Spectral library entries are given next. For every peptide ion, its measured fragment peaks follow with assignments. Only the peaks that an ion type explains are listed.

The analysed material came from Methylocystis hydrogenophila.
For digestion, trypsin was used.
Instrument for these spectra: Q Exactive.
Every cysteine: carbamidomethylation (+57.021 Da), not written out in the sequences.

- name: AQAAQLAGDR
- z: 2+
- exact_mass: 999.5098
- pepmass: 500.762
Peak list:
- 84.045 (768) = immonium Q-NH3
- 86.097 (1738) = immonium L/I
- 101.071 (2380) = immonium Q
- 129.066 (167) = internal AG
- 143.082 (315) = internal AA
- 172.108 (590) = a(2)+
- 175.119 (1500) = y(1)+
- 183.076 (3342) = b(2)-NH3+
- 200.103 (8159) = b(2)+
- 254.113 (367) = b(3)-NH3+
- 271.140 (3662) = b(3)+
- 325.150 (279) = b(4)-NH3+
- 342.177 (464) = b(4)+
- 347.167 (1277) = y(3)+
- 418.205 (2275) = y(4)+
- 456.239 (954) = y(9)-H2O++
- 531.289 (2617) = y(5)+
- 641.335 (281) = y(6)-H2O+
- 642.321 (501) = y(6)-NH3+
- 659.348 (2554) = y(6)+
- 730.384 (3604) = y(7)+
- 801.420 (10000) = y(8)+
- 912.452 (637) = y(9)-NH3+
Probability: 99%

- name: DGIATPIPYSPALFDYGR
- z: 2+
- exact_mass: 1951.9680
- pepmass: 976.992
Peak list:
- 136.076 (403) = immonium Y
- 143.118 (304) = internal GI-CO
- 155.081 (321) = internal AT-H2O
- 169.097 (318) = internal PA
- 171.113 (172) = internal GI
- 173.092 (419) = internal AT
- 175.119 (726) = y(1)+
- 183.149 (1188) = internal PI-CO
- 211.144 (555) = internal PI
- 233.129 (477) = internal PY-CO
- 258.145 (690) = a(3)+
- 261.124 (456) = internal PY
- 286.140 (2103) = b(3)+
- 348.155 (510) = internal PYS
- 357.177 (1043) = b(4)+
- 395.203 (1226) = y(3)+
- 430.230 (1081) = a(5)+
- 440.213 (1087) = b(5)-H2O+
- 458.223 (1107) = b(5)+
- 527.285 (189) = a(6)+
- 537.265 (679) = b(6)-H2O+
- 555.272 (594) = b(6)+
- 643.315 (1925) = y(11)++
- 650.352 (815) = b(7)-H2O+
- 668.361 (418) = b(7)+
- 770.379 (188) = y(6)+
- 798.905 (385) = y(14)++
- 938.473 (1729) = y(8)+
- 1025.504 (1289) = y(9)+
- 1188.562 (428) = y(10)+
- 1285.621 (10000) = y(11)+
- 1398.698 (508) = y(12)+
- 1495.760 (7417) = y(13)+
- 1596.806 (618) = y(14)+
Probability: 99%

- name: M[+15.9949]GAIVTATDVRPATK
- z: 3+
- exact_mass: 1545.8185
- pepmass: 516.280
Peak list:
- 129.102 (6568) = y(1)-H2O+
- 130.086 (4913) = y(1)-NH3+
- 141.066 (2297) = b(2)-CH4SO+
- 147.113 (7672) = y(1)+
- 205.064 (9214) = b(2)+
- 212.103 (4057) = b(3)-CH4SO+
- 248.106 (2122) = a(3)+
- 276.101 (8066) = b(3)+
- 336.214 (6624) = y(6)++
- 424.265 (6314) = internal VRPA
- 444.253 (2005) = y(8)++
- 479.769 (3048) = y(9)++
- 494.948 (8000) = parent-CH4SO+++
- 530.294 (10000) = y(10)++
- 579.830 (7860) = y(11)++
- 636.373 (2234) = y(12)++
- 671.421 (4930) = y(6)+
- 786.450 (2764) = y(7)+
- 887.497 (4729) = y(8)+
- 958.529 (4869) = y(9)+
- 1059.579 (6419) = y(10)+
Probability: 99%

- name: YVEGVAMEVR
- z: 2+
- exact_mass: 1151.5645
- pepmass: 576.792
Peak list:
- 84.045 (453) = immonium E-H2O
- 102.055 (1151) = immonium E
- 112.087 (2245) = immonium R-NH3
- 136.076 (7548) = immonium Y
- 175.119 (7644) = y(1)+
- 235.144 (10000) = a(2)+
- 263.139 (2498) = b(2)+
- 274.187 (1347) = y(2)+
- 286.138 (728) = internal VEG
- 567.785 (2534) = parent-H2O++
- 605.309 (2735) = y(5)+
- 704.379 (798) = y(6)+
- 761.397 (3510) = y(7)+
- 890.440 (7037) = y(8)+
- 978.466 (1640) = b(9)+
- 989.503 (907) = y(9)+
Probability: 90%